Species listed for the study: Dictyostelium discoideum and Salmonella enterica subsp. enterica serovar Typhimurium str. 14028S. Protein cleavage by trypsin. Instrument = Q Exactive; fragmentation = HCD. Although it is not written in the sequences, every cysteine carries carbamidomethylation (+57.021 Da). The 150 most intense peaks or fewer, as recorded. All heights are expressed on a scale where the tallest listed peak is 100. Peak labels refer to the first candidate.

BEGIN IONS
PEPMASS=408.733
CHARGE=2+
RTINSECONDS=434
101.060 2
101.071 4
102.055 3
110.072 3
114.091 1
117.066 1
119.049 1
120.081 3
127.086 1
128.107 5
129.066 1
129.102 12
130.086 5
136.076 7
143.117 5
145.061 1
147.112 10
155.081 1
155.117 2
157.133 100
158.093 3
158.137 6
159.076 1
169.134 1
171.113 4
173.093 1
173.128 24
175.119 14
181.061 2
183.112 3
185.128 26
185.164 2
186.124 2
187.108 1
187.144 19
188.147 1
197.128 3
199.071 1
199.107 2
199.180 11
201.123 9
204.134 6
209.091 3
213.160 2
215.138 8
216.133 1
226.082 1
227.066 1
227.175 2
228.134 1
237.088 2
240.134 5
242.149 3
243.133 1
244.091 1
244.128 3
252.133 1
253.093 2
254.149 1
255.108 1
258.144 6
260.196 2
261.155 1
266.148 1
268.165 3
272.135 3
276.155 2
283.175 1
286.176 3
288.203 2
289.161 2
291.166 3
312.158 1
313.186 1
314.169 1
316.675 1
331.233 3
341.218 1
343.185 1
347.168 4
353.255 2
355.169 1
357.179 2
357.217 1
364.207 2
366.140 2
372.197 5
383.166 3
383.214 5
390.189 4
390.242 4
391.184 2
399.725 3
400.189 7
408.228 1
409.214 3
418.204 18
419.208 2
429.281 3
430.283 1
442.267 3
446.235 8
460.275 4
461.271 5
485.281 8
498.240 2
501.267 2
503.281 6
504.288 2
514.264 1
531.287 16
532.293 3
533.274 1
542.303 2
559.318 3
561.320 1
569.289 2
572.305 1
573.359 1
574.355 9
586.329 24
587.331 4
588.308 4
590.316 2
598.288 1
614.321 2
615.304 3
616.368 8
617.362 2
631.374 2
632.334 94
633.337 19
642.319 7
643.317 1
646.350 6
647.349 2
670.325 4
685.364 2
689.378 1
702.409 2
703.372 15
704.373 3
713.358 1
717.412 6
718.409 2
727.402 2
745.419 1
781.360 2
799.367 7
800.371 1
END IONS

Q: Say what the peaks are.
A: 175.119 [y1 +R], 289.161 [y2 +N], 418.204 [y3 +T[Formyl]], 531.287 [y4 +L], 266.148 [y4++], 632.334 [y5 +T], 745.419 [y6 +I], 185.128 [b2 +AI], 286.176 [b3 +T], 158.093 [y1-NH3], 272.135 [y2-NH3], 400.189 [y3-H2O], 514.264 [y4-NH3], 614.321 [y5-H2O], 615.304 [y5-NH3], 727.402 [y6-H2O], 364.207 [y6-H2O++], 268.165 [b3-H2O], 157.133 [a2], 399.725 [precursor-H2O++], 187.144 [int IT-CO], 197.128 [int IT-H2O], 215.138 [int IT], 226.082 [int T[Formyl]N-H2O], 243.133 [int LT[Formyl]], 244.091 [int T[Formyl]N], 357.179 [int LT[Formyl]N], 158.137 [a2 isotope], 188.147 [int IT-CO isotope], 419.208 [y3 isotope], 532.293 [y4 isotope], 633.337 [y5 isotope]

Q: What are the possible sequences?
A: AITLT[Formyl]NR
ID confidence: 90%
Lower-ranked matches: none

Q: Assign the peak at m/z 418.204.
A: The signal at m/z 418.204 is annotated y3: the last 3 residues (TNR), charge 1+.

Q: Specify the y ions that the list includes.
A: y1, y2, y3, y4, y5 and y6.

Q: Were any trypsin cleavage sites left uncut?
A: No site was missed.